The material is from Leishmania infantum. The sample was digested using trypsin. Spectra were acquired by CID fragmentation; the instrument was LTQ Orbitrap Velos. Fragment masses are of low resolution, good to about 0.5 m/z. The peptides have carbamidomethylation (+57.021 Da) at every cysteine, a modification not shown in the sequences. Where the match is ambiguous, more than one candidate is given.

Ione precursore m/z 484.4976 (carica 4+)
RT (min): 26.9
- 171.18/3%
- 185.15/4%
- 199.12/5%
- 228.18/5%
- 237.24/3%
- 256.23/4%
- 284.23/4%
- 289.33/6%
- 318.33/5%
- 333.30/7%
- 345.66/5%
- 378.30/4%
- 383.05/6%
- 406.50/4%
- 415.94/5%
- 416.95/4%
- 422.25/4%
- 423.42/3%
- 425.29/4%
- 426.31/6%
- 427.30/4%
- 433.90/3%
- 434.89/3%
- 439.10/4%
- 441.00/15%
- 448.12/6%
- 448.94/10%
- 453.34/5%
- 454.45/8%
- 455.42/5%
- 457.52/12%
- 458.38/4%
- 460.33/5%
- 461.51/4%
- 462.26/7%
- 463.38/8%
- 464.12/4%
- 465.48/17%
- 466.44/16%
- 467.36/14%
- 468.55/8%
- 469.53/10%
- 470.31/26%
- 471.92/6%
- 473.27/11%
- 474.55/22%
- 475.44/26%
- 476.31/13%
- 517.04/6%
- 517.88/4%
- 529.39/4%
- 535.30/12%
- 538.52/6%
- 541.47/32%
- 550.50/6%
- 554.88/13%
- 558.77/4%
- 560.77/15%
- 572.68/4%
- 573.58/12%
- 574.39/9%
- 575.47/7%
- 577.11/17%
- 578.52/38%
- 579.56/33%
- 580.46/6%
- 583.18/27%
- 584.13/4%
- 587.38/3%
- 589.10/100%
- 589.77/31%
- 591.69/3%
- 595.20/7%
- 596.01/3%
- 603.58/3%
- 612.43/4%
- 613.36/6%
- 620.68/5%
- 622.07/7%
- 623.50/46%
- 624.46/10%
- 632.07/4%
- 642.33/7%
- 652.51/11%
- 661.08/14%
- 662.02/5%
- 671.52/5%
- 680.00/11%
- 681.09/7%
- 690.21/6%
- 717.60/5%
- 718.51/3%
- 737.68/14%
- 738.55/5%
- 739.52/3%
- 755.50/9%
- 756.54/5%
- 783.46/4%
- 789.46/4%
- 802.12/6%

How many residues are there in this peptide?
It has 17 residues.

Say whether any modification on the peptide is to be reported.
No reportable modification.

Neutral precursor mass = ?
Multiplying (m/z − 1.00728) by 4 gives a neutral mass of 1933.961 Da.

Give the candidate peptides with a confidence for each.
AVDLSHCHILVLDEADK (confident, 99%)

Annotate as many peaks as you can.
171.18 (b2+), 462.26 (y4+), 577.11 (y5+ or y10++), 589.10 (y15+++), 623.50 (b11++ or b6+), 680.00 (b12++), 737.68 (b13++), 783.46 (b7+), 789.46 (y7+)

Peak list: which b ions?
b2, b7, b12 and b13.

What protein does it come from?
Probable eukaryotic initiation factor 4A (LINF_350008800, A0A6L0XPS4), residues 168 to 184.